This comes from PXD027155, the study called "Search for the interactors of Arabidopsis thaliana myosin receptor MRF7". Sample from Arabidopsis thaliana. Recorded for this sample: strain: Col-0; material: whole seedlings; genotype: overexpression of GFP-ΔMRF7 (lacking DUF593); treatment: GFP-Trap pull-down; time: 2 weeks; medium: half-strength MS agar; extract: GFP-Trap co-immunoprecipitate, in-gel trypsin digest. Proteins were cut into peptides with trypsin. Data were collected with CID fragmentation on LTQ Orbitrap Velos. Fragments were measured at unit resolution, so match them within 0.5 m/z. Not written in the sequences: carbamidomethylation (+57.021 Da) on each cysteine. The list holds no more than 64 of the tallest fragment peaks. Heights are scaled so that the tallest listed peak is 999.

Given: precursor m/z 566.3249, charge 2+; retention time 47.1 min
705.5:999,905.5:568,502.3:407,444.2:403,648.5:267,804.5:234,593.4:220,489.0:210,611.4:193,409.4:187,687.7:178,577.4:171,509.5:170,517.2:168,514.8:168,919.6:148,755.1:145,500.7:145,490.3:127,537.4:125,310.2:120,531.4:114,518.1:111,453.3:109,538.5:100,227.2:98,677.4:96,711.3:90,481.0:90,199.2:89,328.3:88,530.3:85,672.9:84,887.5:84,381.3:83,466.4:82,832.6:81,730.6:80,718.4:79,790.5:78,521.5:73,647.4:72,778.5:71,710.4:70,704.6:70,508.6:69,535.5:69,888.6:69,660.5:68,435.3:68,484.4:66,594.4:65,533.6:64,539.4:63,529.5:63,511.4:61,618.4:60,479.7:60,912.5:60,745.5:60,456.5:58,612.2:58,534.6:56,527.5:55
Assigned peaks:
y7 705.5
y9 905.5
y9-H2O++ 444.2
y6 648.5
y8 804.5
b4-H2O 409.4
y5 577.4
y4 490.3
b6-H2O 537.4
b3-H2O 310.2
y9++ 453.3
b2 227.2
a2 199.2
b3 328.3
y9-H2O 887.5
b5-H2O 466.4
b5 484.4
a6 527.5
Leading candidate: ILTVGASTVDR 99%
Intensity explained: 45%
Bonds covered: 6 of 10
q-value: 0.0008
Precursor neutral mass: 1130.635 Da
Residues the ladder does not order: T8-R11